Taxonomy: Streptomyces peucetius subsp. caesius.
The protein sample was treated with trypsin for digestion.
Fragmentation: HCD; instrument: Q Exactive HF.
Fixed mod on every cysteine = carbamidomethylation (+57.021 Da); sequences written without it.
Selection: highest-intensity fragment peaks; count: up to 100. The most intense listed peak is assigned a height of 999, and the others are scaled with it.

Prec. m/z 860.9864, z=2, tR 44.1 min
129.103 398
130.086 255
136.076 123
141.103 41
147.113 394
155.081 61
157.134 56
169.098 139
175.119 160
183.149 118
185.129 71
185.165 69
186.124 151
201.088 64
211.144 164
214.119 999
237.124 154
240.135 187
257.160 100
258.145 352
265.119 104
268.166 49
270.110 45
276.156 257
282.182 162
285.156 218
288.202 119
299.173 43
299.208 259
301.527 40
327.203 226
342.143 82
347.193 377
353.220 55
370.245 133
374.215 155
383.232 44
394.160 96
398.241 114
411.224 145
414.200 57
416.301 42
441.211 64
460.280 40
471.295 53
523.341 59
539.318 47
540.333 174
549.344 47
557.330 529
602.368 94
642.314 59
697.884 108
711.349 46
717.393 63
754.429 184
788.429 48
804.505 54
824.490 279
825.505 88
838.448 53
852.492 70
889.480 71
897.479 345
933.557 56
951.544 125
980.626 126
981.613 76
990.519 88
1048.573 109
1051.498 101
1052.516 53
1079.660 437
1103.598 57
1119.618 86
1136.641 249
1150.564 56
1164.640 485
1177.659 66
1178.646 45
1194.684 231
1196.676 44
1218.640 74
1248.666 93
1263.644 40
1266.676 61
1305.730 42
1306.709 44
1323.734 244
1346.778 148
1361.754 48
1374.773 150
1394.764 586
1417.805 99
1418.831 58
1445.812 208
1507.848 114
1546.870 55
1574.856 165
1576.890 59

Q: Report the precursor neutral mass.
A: That works out to 1719.958 Da: (m/z − 1.00728) × 2.

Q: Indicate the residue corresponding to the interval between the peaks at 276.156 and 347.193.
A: That is a gap of 71.037, so it matches alanine (A) (residue mass 71.037).

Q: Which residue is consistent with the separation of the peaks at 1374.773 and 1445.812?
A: The spacing comes out at 71.039. That corresponds to alanine (A), residue mass 71.037.

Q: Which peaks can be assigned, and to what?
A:
129.103 → y1-H2O
130.086 → y1-NH3
147.113 → y1
155.081 → PG internal
157.134 → IA-CO internal
183.149 → LP-CO internal
185.129 → IA internal
186.124 → a3
201.088 → AE internal
211.144 → LP internal
214.119 → b3
258.145 → y2-H2O
268.166 → PGL internal
276.156 → y2
282.182 → PLA internal
299.208 → a4
327.203 → b4
347.193 → y3
370.245 → a5
398.241 → b5
411.224 → PLAE internal
460.280 → y4
539.318 → y5-H2O
540.333 → y10 2+
549.344 → PGLPLA internal
557.330 → y5
642.314 → b7
697.884 → y13 2+
754.429 → y14 2+
824.490 → y8
897.479 → b9
1079.660 → y10
1136.641 → a12
1164.640 → b12
1177.659 → y11-NH3
1194.684 → y11
1305.730 → y12-H2O
1306.709 → y12-NH3
1323.734 → y12
1346.778 → a14
1374.773 → b14
1394.764 → y13
1445.812 → b15
1507.848 → y14
1546.870 → a16
1574.856 → b16

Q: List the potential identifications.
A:
1. GGVIAEDVRPGLPLAEK 99%

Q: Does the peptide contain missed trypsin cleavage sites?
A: No missed cleavages.

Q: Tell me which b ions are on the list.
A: b3, b4, b5, b7, b9, b12, b14, b15 and b16.

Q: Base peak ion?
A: The ion b3 gives the peak at m/z 214.119; it corresponds to the first 3 residues (GGV), charge 1+.

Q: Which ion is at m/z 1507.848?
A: The ion y14 gives the peak at m/z 1507.848; it corresponds to the last 14 residues (IAEDVRPGLPLAEK), charge 1+.